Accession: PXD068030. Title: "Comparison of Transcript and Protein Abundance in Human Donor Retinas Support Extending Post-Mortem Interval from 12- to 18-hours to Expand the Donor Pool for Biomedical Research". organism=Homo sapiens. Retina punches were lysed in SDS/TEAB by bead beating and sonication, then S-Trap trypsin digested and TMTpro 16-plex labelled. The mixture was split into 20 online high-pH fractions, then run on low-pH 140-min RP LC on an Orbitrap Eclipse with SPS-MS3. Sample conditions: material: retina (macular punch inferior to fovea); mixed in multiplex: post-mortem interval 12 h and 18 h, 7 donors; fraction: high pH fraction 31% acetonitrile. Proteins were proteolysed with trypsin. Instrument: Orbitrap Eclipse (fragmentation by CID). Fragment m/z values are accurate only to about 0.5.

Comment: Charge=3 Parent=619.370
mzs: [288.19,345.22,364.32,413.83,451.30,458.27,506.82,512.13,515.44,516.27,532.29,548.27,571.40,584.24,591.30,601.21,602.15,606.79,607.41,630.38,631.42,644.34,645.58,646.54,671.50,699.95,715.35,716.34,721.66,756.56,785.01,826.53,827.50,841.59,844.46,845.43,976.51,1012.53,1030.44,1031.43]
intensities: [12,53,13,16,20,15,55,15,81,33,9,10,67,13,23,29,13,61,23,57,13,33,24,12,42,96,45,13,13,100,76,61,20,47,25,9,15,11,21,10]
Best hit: [+304.2071]-VLLPVWEAEGLGLR [0.99]
PTMs: a TMTpro tag on the N-terminus
Chemical formula: C81[13C]7H143N19[15N]2O22
Theoretical neutral mass: 1855.0892 Da
Explained intensity: 83%
Protein match: E3 ubiquitin-protein ligase HECTD3 (HECTD3, Q5T447)
Peak labels:
288.19: y2
345.22: y3
364.32: b4(2+)
413.83: y8-H2O(2+) or b5(2+)
458.27: y4
506.82: b6(2+) or y9-H2O(2+)
515.44: y5
516.27: y5 isotope
571.40: b7(2+)
606.79: b8(2+)
630.38: b3
631.42: b3 isotope
644.34: y6
671.50: b9(2+)
699.95: b10(2+)
715.35: y7
716.34: y7 isotope
756.56: b11(2+)
785.01: b12(2+)
826.53: b5
827.50: b5 isotope
841.59: b13(2+)
844.46: y8
845.43: y8 isotope
1012.53: b6 or y9-H2O
1030.44: y9
1031.43: y9 isotope